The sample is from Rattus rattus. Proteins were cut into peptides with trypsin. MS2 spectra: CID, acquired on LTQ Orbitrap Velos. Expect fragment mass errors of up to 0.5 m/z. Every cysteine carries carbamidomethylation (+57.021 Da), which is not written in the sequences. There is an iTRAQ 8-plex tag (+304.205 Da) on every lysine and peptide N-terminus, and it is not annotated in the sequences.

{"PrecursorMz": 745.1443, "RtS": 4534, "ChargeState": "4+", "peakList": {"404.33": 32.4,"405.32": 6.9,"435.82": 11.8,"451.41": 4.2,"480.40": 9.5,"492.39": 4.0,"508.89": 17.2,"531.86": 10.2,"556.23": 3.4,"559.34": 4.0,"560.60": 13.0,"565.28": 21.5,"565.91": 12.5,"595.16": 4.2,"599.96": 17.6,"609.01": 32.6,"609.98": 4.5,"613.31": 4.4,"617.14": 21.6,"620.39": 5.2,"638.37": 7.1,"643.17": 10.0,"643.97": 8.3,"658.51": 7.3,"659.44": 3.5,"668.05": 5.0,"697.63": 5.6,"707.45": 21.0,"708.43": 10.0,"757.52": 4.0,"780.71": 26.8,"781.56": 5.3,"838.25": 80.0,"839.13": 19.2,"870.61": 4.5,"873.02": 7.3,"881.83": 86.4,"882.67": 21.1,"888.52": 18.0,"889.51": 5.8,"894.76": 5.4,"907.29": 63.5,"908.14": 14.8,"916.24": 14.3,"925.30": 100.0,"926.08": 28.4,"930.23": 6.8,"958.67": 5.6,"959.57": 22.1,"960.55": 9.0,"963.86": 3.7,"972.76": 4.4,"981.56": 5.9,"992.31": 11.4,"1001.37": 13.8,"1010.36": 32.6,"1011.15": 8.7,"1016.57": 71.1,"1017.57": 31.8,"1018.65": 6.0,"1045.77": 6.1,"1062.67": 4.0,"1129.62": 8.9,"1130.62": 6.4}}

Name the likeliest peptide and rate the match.
1. VSFSYAGLSSDDPDLGPAHVVTVIAR | almost certain, 99%

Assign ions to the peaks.
b1 (404.33), b1 iso1 (405.32), y10^2+ (531.86), y11^2+ (560.60), b9^2+ (609.01), y12^2+ or y18^3+ (617.14), b3-H2O (620.39), b3 (638.37), y6 (658.51), y6 iso1 (659.44), b4-H2O (707.45), b4-H2O iso1 (708.43), y7 (757.52), y15^2+ (780.71), y16^2+ (838.25), y17^2+ (881.83), b5 (888.52), b5 iso1 (889.51), y8 (894.76), y18-H2O^2+ (916.24), y18^2+ (925.30), b15^2+ (930.23), b16^2+ (958.67), b6 (959.57), b6 iso1 (960.55), y19^2+ (981.56), y20^2+ (1010.36), b7 (1016.57), b7 iso1 (1017.57), y10 (1062.67), b8 (1129.62), b8 iso1 (1130.62)

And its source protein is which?
Transmembrane protein 43 (Tmem43, Q5XIP9, Rattus norvegicus), residues 241 to 266.

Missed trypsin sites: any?
Count: 0.

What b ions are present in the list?
b1, b3, b5, b6, b7, b8, b9, b15 and b16.

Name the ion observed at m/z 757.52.
m/z 757.52 corresponds to y7, i.e. the last 7 residues (VVTVIAR), charge 1+.